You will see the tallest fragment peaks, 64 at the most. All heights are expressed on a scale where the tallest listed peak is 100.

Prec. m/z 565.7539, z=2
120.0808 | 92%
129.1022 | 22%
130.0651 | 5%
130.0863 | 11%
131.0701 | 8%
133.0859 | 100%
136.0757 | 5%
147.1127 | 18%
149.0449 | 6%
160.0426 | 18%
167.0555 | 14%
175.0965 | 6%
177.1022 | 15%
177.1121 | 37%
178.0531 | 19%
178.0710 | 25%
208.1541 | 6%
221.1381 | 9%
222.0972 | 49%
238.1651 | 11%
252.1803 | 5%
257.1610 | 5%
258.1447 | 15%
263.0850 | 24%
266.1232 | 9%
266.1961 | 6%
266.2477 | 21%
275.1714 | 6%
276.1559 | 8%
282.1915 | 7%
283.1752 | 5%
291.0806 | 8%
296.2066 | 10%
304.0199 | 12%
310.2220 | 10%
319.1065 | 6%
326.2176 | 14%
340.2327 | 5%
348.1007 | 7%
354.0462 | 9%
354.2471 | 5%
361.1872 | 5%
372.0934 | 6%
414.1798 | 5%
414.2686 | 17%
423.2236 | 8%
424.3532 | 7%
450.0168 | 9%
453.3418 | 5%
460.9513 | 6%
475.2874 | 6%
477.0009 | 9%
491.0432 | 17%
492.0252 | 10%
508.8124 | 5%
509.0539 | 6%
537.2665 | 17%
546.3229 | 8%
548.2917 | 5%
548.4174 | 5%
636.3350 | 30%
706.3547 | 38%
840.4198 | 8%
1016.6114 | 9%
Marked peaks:
120.0808 → imm(F)
129.1022 → y1-H2O
130.0863 → y1-NH3
147.1127 → y1
258.1447 → y2-H2O
263.0850 → a2
276.1559 → y2
291.0806 → b2
348.1007 → b3
361.1872 → internal FVN
423.2236 → y3
537.2665 → y4
636.3350 → y5
840.4198 → y7
Proposed peptide: C(pyrocam)FGFVNFEK (fair)

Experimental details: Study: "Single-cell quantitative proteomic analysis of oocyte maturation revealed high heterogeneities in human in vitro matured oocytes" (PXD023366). Species of origin: Homo sapiens. Recorded for this sample: material: oocyte (single cell); time: metaphase II; treatment: in vivo maturation. The digest was prepared with trypsin. The instrument was Q Exactive HF, and the fragmentation method was HCD.